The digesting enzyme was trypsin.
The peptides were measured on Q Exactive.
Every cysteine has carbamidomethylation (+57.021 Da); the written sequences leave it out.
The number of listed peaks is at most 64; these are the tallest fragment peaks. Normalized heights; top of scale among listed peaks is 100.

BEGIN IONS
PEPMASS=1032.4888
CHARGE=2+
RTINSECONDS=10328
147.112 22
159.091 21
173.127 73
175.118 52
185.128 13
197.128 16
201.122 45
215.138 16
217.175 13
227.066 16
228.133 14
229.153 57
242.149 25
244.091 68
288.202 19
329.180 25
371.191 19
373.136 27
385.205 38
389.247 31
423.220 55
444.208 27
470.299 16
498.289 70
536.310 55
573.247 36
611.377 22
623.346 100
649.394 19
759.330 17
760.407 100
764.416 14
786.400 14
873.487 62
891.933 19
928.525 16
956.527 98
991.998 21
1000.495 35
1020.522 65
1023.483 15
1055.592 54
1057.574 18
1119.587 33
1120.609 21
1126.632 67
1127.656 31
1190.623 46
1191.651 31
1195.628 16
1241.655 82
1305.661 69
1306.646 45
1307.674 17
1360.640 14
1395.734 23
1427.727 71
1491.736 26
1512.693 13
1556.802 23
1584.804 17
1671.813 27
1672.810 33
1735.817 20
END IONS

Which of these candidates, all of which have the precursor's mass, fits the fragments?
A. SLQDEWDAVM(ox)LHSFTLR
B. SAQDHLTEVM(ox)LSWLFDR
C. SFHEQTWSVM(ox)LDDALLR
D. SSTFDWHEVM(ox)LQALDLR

Select A (SLQDEWDAVM(ox)LHSFTLR). Counting the matched b and y ions gives 18 for A, 1 for B, 2 for C and 2 for D.

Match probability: 90%
Explained peaks: {"y1": 175.118, "y2": 288.202, "y3": 389.247, "y4": 536.310, "y5": 623.346, "y6": 760.407, "y7": 873.487, "y8": 1020.522, "y9": 1119.587, "y10": 1190.623, "y11": 1305.661, "y12": 1491.736, "y14": 1735.817, "b2": 201.122, "b3": 329.180, "b4": 444.208, "b5": 573.247, "b6": 759.330, "y8-64": 956.527, "y9-64": 1055.592, "y10-64": 1126.632, "y11-64": 1241.655, "y12-64": 1427.727, "a2": 173.127, "prec-64(2+)": 1000.495, "prec-18(2+)": 1023.483, "int(TL-18)": 197.128, "int(TL)": 215.138, "int(LQ)": 242.149, "int(QD)": 244.091, "imm W": 159.091}